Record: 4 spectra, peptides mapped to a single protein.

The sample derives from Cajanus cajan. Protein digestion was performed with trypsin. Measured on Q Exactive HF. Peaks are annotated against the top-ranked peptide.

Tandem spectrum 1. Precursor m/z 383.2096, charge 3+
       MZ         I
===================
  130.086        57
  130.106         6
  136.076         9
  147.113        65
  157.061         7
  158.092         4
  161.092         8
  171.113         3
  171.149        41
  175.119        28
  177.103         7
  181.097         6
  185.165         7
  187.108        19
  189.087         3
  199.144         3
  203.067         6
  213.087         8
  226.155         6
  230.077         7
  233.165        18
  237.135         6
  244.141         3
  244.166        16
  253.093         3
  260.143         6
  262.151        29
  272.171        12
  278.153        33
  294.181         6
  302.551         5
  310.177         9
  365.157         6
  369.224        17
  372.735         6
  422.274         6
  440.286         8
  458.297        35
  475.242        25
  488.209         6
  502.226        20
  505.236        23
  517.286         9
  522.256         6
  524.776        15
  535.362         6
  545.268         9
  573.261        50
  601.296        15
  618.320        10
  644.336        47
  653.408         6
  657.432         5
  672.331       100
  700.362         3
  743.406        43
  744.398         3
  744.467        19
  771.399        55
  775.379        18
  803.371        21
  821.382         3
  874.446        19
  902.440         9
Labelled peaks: y1 147.113, y2 278.153, y8(2+) 475.242, y9(2+) 524.776, b2 199.144, b6 700.362, b7 771.399, y1-17 130.086, y2-18 260.143, a2 171.149, a7 743.406, SREE internal 502.226
What it could be: {"VVSREEAVMK": "secure, 99%"}

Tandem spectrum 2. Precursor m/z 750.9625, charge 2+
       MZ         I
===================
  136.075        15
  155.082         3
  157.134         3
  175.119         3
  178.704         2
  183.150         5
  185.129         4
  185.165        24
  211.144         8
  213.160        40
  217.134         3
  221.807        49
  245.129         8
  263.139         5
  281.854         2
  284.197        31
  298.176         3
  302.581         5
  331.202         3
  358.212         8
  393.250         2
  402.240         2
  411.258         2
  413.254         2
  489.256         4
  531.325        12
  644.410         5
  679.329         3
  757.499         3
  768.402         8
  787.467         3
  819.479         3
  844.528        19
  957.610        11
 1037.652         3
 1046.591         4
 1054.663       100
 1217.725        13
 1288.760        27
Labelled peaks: y1 175.119, y5 531.325, y6 644.410, y7 757.499, y8 844.528, y9 957.610, y10 1054.663, y11 1217.725, y12 1288.760, b2 213.160, b3 284.197, y3-17 358.212, a2 185.165, PL-28 internal 183.150, PL internal 211.144, PLS internal 298.176, PLSL internal 411.258, immonium Y 136.075
What it could be: {"IVAYPLSLIGVSIR": "secure, 99%"}

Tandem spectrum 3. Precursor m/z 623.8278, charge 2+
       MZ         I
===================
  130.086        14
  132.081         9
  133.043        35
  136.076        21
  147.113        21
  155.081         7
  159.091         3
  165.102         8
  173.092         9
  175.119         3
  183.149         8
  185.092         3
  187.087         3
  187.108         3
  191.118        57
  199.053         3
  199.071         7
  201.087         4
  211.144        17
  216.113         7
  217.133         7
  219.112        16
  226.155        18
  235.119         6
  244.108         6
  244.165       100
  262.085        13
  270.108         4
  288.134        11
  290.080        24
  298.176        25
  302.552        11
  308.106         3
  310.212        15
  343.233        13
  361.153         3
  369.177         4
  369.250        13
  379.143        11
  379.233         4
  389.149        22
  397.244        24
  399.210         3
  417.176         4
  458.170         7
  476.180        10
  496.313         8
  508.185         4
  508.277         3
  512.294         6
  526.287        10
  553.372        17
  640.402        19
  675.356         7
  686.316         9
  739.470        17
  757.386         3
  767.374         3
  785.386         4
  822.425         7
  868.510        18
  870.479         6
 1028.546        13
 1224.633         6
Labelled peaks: y1 147.113, y2 244.165, y3 343.233, y5 553.372, y6 640.402, y7 739.470, y8 868.510, y9 1028.546, b2 219.112, b3 379.143, b4 508.185, y1-17 130.086, y2-18 226.155, a2 191.118, PL-28 internal 183.149, SP internal 185.092, VS internal 187.108, PL internal 211.144, C[Carbamidomethyl]E-28 internal 262.085, C[Carbamidomethyl]E internal 290.080, SPL internal 298.176, FC[Carbamidomethyl] internal 308.106, PLV internal 310.212, C[Carbamidomethyl]EV internal 389.149, VSPL internal 397.244, C[Carbamidomethyl]EVS internal 476.180, immonium C(cam) 133.043
What it could be: {"AFC[Carbamidomethyl]EVSPLVPK": "secure, 99%"}

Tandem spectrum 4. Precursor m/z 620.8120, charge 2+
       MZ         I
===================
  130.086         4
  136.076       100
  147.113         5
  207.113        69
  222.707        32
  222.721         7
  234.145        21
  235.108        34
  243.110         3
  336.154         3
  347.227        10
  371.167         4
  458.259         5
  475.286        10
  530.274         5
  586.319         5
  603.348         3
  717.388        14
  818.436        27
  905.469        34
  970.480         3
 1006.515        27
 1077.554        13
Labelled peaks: y1 147.113, y2 234.145, y3 347.227, y4 475.286, y5 603.348, y6 717.388, y7 818.436, y8 905.469, y9 1006.515, y10 1077.554, b2 235.108, b3 336.154, y1-17 130.086, y4-17 458.259, y5-17 586.319, y10-18(2+) 530.274, a2 207.113, NQ internal 243.110, NQQ internal 371.167, immonium Y 136.076
What it could be: {"YATSTNQQLSK": "secure, 99%"}

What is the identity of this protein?
Carboxyvinyl-carboxyphosphonate phosphorylmutase (KK1_019680, A0A151TDC7).

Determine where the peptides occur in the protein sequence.
VVSREEAVMK (163-172), AFCEVSPLVPK (232-242), IVAYPLSLIGVSIR (268-281), YATSTNQQLSK (323-333).

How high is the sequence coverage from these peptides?
10%, that is 46 of 460 residues.